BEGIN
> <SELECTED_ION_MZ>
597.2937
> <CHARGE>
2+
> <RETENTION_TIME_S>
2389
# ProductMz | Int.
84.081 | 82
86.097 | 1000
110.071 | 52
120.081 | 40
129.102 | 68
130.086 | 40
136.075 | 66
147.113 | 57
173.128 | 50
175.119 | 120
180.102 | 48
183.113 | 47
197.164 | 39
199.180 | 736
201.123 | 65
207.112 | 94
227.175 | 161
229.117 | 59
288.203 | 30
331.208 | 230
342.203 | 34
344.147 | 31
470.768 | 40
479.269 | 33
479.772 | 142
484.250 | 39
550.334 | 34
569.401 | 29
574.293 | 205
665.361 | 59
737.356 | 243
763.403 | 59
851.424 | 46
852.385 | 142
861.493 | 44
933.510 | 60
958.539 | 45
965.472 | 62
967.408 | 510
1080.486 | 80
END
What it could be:
#1 LIDDYGADGVR, probability 0.99
Calculated mass: 1192.5724 Da
Matched intensity: 73%
Cleavages seen: 7 of 10
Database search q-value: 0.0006
Measured neutral mass: 1192.573 Da
Residues the ladder does not order: G6-D8, G9-V10
Peak annotations: Imm-L/I (86.097), Imm-Y (136.075), y1 (175.119), a2 (199.180), internal-ID-CO (201.123), b2 (227.175), internal-ID (229.117), y3 (331.208), b3 (342.203), internal-IDD (344.147), y6 (574.293), y7 (737.356), y8 (852.385), y9 (967.408), y10 (1080.486)

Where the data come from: Source species: Maribacter sp. MAR_2009_72. Recorded for this sample: strain: MAR_2009_72 (DSM 29384); material: cells; medium: HaHa_100V with 0.3 g/L casamino acids; treatment: galactose; dose: 2 g/L; time: harvest at OD600 0.25. The protein sample was treated with trypsin for digestion. Spectra were acquired by HCD fragmentation; the instrument was Q Exactive HF.